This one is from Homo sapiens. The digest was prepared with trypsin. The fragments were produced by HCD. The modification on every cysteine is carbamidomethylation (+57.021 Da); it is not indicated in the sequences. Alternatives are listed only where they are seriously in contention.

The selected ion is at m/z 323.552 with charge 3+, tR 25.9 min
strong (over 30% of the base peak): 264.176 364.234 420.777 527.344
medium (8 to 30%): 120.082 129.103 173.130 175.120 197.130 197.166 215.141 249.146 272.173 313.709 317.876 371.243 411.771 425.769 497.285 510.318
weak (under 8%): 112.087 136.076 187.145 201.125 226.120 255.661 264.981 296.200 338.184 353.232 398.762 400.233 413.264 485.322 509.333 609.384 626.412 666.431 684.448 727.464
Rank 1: KLTVPVRR (almost certain, 99%)
PTMs: none
Elemental formula: C43H81N15O10
Theoretical neutral mass: 967.6291 Da
Species: Homo sapiens
Measured neutral mass: 967.634 Da
Order not fixed by the main ion series: P5-R7
Interpreted peaks:
112.087 R-NH3 immonium
173.130 int(TV-CO)
175.120 y1
187.145 int(LT-CO)
197.130 int(VP)
201.125 int(TV)
215.141 int(LT)
255.661 y4-NH3 2+
264.176 y4 2+
296.200 int(VPV)
313.709 y5 2+
317.876 precursor-NH3 3+
353.232 int(PVR)
364.234 y6 2+
411.771 y7-H2O 2+
413.264 y3-NH3
420.777 y7 2+
509.333 y4-H2O
510.318 y4-NH3
527.344 y4
609.384 y5-NH3
626.412 y5
727.464 y6